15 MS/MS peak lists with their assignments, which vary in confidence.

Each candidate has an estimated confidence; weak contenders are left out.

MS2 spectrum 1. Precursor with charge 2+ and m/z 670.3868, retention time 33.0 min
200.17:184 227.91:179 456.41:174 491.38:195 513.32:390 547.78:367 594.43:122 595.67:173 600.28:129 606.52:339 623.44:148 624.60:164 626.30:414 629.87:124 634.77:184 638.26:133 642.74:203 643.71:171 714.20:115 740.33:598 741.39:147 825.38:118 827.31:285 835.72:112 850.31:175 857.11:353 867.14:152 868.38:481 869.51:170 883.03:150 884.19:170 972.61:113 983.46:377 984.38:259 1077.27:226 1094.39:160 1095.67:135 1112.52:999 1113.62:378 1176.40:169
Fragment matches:
ion	m/z
y5	513.32
y6	626.30
y7	740.33
y8	868.38
y9	983.46
y10	1112.52
y11²⁺	606.52
b5	600.28
b6	714.20
b7	827.31
b8	884.19
b9²⁺	491.38
b10	1094.39
b10²⁺ or y10-H2O²⁺	547.78
y7 13C	741.39
y8 13C	869.51
y9 13C	984.38
y10 13C	1113.62
Shortlist:
  (cam)-AVEDKNIGPLVK: 60%

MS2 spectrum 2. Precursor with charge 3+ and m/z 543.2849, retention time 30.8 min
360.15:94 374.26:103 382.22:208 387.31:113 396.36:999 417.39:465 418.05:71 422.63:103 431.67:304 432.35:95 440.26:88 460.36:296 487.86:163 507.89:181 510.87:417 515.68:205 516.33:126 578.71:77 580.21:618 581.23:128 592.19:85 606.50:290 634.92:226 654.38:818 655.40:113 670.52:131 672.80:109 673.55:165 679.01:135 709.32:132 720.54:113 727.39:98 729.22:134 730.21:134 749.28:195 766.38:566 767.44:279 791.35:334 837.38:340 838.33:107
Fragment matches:
ion	m/z
y3	360.15
y4	417.39
y5	580.21
y6	709.32
y7	766.38
y8	837.38
y9²⁺	487.86
y12²⁺	672.80
b3	440.26
b5	654.38
b6	791.35
b6²⁺	396.36
b7²⁺	431.67
b8²⁺	460.36
b10²⁺	606.50
b11²⁺	634.92
b12²⁺	670.52
b13²⁺	727.39
y7-NH3	749.28
y5 13C	581.23
b5 13C	655.40
y7 13C	767.44
y8 13C	838.33
Shortlist:
  (cam)-IIRVDHAGEYGANR: 85%
Chemical formula: C69H110N24O22
From protein: NADPH-dependent 3-demethoxyubiquinone 3-hydroxylase, mitochondrial (Coq7, P97478)
Residues whose order the peaks leave open: I1-I2, V4-D5

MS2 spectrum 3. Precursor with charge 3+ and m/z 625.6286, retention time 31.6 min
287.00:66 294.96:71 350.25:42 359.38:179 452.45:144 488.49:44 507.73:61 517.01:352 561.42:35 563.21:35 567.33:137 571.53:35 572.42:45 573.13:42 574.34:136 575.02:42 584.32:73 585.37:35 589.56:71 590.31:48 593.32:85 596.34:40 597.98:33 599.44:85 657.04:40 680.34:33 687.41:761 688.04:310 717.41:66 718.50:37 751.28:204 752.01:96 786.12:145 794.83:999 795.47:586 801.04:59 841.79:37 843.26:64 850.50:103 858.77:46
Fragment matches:
ion	m/z
y5	717.41
y5²⁺	359.38
y7²⁺	452.45
y8²⁺	517.01
y9²⁺	574.34
y11²⁺	687.41
y12²⁺	751.28
y13²⁺	794.83
y14²⁺	858.77
b2	287.00
b5	599.44
b7	843.26
y13-H2O²⁺	786.12
y5 13C	718.50
Shortlist:
  (cam)-TQSKPEDEADEWARR: 85%
Chemical formula: C77H119N25O30
From protein: LIM domain-binding protein 3 (Ldb3, Q9JKS4)
Residues whose order the peaks leave open: A9-D10, E11-R15

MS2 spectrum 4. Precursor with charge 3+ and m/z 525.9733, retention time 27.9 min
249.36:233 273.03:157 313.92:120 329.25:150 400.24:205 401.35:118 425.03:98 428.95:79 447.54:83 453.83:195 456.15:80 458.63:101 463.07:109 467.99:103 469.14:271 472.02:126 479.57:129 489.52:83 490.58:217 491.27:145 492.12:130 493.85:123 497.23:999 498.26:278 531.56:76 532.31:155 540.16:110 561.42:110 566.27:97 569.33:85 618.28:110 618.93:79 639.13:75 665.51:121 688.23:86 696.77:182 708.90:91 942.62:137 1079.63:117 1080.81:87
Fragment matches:
ion	m/z
y3	329.25
y4	400.24
y5	497.23
y5²⁺	249.36
y8²⁺	456.15
y10²⁺	561.42
b5	665.51
b7	942.62
b7²⁺	472.02
b8	1079.63
b8-H2O²⁺	531.56
y5 13C	498.26
b8 13C	1080.81
Shortlist:
  (cam)-KLRPLYNHPAGPR: 35%

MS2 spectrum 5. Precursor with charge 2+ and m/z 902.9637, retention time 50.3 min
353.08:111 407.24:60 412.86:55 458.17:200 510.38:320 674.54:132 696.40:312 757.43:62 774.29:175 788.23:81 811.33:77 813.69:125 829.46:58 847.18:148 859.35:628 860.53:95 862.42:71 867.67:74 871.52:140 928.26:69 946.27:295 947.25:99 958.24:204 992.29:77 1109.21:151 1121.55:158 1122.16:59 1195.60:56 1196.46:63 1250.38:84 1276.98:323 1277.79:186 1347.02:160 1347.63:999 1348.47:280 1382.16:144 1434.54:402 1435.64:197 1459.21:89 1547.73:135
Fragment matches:
ion	m/z
y4	510.38
y6	696.40
y7	859.35
y8	958.24
y9	1121.55
y10	1250.38
y11	1347.63
y11²⁺	674.54
y12	1434.54
y13	1547.73
y13²⁺	774.29
b4	458.17
b7	847.18
b8	946.27
b10	1196.46
b3-H2O	353.08
b7-H2O	829.46
b8-H2O	928.26
y7 13C	860.53
b8 13C	947.25
y11 13C	1348.47
y12 13C	1435.64
Shortlist:
  (cam)-ISLSPEYVYSVSTFR: 60%

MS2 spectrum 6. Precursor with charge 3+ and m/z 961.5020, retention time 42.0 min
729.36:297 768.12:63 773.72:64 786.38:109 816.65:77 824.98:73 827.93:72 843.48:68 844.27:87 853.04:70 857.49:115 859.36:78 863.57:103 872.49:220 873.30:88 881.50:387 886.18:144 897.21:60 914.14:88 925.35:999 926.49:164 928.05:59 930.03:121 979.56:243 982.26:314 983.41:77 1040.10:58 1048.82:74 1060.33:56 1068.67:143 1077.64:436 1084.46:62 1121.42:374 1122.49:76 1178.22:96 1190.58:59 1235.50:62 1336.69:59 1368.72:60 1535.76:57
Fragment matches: -
Shortlist: unidentified

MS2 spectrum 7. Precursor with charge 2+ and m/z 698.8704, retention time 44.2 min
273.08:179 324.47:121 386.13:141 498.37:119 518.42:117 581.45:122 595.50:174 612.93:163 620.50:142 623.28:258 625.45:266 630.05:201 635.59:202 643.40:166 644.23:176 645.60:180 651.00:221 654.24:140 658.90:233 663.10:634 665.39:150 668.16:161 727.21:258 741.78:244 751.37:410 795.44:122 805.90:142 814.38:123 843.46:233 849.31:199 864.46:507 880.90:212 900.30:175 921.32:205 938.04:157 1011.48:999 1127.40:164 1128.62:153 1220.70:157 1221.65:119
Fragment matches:
ion	m/z
y5	623.28
y6	751.37
y7	864.46
y8	1011.48
b2	273.08
b3	386.13
b7	921.32
Shortlist:
  (cam)-NTLFLQM(ox)TSLR: 80%

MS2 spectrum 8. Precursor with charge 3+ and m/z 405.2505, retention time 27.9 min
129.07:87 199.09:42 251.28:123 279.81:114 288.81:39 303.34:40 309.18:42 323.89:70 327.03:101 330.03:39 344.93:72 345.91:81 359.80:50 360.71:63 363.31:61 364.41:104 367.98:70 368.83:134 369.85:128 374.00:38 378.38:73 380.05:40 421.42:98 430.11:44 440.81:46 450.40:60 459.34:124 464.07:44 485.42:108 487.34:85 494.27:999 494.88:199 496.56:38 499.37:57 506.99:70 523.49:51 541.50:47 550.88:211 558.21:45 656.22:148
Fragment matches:
ion	m/z
y3	459.34
y4²⁺	279.81
y8²⁺	494.27
y9²⁺	550.88
b6	656.22
b7²⁺	378.38
y7-H2O²⁺	421.42
y8-H2O²⁺	485.42
Shortlist:
  LIKEGDVVK(cam)R: 65%

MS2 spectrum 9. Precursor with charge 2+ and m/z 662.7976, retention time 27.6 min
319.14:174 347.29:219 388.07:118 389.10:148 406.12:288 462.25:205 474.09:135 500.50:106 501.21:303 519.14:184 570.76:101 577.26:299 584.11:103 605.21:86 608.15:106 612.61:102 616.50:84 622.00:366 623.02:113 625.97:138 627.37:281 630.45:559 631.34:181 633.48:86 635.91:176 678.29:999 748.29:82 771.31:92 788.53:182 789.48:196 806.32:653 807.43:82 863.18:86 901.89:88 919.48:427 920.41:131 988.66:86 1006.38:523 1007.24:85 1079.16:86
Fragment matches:
ion	m/z
y3	347.29
y4	462.25
y5	577.26
y6	678.29
y7	806.32
y8	919.48
y9	1006.38
b2	319.14
b3	406.12
b4	519.14
b6	748.29
b3-H2O	388.07
b3-NH3	389.10
b4-H2O	501.21
y7 13C	807.43
y8 13C	920.41
y9 13C	1007.24
Shortlist:
  (cam)-M(ox)NSLQTDDTAR: 70%

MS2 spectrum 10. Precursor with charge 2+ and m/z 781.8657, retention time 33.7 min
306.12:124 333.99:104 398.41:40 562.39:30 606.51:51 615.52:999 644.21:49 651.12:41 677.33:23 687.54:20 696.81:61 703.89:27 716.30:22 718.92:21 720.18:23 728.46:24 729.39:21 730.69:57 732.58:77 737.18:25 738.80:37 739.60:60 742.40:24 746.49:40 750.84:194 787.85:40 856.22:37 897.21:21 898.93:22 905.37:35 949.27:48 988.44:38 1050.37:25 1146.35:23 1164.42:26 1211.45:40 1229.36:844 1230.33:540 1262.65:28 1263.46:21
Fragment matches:
ion	m/z
y5	716.30
y8	988.44
y11	1229.36
y11²⁺	615.52
y12²⁺	696.81
b2	333.99
y11-H2O	1211.45
a2	306.12
y11 13C	1230.33
Shortlist:
  (cam)-IYPGSGNTYYNEK: 40%

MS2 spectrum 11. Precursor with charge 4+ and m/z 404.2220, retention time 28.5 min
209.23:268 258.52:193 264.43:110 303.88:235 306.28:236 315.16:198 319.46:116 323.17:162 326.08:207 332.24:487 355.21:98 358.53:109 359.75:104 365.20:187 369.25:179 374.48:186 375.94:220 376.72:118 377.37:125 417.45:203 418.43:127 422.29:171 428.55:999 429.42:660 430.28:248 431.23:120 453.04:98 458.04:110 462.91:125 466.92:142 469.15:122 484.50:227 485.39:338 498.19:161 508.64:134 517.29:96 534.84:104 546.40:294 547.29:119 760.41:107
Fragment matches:
ion	m/z
y4	417.45
y5	546.40
y7	760.41
b2	332.24
b9²⁺	534.84
y5 13C	547.29
Shortlist:
  (cam)-HHPSIQPTLEGGKR: 35%
  HH(cam)PSIQPTLEGGKR: 20%
  H(cam)HPSIQPTLEGGKR: 20%

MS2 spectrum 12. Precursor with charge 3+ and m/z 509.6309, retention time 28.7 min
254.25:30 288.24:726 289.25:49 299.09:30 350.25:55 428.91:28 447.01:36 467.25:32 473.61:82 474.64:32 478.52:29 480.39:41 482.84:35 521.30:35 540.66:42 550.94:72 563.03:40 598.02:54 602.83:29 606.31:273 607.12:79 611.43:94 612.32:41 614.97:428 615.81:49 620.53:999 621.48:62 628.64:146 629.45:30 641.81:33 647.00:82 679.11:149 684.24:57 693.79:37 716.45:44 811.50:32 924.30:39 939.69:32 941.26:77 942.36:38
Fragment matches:
ion	m/z
y2	288.24
y6	716.45
y10²⁺	550.94
y11²⁺	614.97
y12²⁺	679.11
b5	611.43
b7	811.50
b8	939.69
b10²⁺	563.03
b11²⁺	620.53
y11-NH3²⁺ or y11-H2O²⁺	606.31
b5 13C	612.32
Shortlist:
  (cam)-LKQLAAEQGKDIR: 85%
Chemical formula: C65H115N21O21
From protein: Electron transfer flavoprotein-ubiquinone oxidoreductase, mitochondrial (Etfdh, Q921G7)
Residues whose order the peaks leave open: L4-A5, A6-E7, G9-K10, I12-R13

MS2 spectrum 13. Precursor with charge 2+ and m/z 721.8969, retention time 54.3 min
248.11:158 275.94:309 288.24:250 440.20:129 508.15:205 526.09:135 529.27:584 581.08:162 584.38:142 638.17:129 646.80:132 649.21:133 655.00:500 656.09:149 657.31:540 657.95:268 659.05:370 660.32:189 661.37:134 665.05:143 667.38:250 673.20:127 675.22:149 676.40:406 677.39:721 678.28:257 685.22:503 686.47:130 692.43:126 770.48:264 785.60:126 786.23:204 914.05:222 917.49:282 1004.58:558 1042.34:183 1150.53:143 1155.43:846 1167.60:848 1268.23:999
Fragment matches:
ion	m/z
y2	288.24
y4	529.27
y5	657.31
y6	770.48
y7	917.49
y8	1004.58
y9	1167.60
y9²⁺	584.38
b2	275.94
b4	526.09
b5	673.20
b6	786.23
b8	1042.34
b9	1155.43
y9-NH3	1150.53
b4-H2O	508.15
a2	248.11
Shortlist:
  (cam)-FAYSFLQQLIR: 75%

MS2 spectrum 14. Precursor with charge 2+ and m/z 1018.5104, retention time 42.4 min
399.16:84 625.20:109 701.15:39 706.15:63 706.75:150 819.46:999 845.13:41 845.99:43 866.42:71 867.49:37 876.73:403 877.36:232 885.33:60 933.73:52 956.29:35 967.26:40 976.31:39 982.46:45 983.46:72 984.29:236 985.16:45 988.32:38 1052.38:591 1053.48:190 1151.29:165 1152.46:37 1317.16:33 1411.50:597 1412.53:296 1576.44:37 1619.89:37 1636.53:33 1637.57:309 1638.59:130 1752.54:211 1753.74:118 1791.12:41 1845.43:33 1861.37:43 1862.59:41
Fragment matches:
ion	m/z
y8	866.42
y10	1052.38
y11	1151.29
y13	1411.50
y13²⁺	706.75
y15	1637.57
y15²⁺	819.46
y16	1752.54
y16²⁺	876.73
b3	399.16
b5	625.20
b7	885.33
b8	984.29
b14	1576.44
y7-H2O	701.15
b8-NH3	967.26
a8	956.29
y8 13C	867.49
b8 13C	985.16
y10 13C	1053.48
y13 13C	1412.53
y15 13C	1638.59
y16 13C	1753.74
Shortlist:
  (cam)-LLDPEPYVGEM(ox)STATLAR: 85%
Chemical formula: C88H142N22O31S
From protein: Cullin-associated NEDD8-dissociated protein 2 (Cand2, Q6ZQ73)
Residues whose order the peaks leave open: L1-L2, P4-E5, P6-Y7, G9-E10, M11-A14, T15-R18

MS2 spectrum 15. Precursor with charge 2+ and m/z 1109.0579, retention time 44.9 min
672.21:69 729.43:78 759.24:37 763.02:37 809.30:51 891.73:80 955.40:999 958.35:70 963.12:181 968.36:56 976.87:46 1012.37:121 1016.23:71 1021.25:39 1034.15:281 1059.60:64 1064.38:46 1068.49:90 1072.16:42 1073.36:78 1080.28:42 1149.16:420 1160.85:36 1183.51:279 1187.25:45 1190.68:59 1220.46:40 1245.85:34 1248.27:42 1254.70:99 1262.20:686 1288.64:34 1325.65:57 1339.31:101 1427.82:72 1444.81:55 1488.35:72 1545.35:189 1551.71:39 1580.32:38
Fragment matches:
ion	m/z
y6	672.21
y9	955.40
y10	1068.49
y11	1183.51
y12	1254.70
y13	1325.65
b6	763.02
b8	963.12
b9	1034.15
b10	1149.16
b11	1262.20
b14	1545.35
b9-H2O	1016.23
Shortlist:
  (cam)-AIETYQEAADLPDAPTDLVK: 35%

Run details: Derived from Mus musculus. Experimental condition: material: heart ventricle lysate. Proteins were proteolysed with trypsin. MS/MS on LTQ Orbitrap Discovery, fragmentation by CID. Fragments were measured at unit resolution, so match them within 0.5 m/z.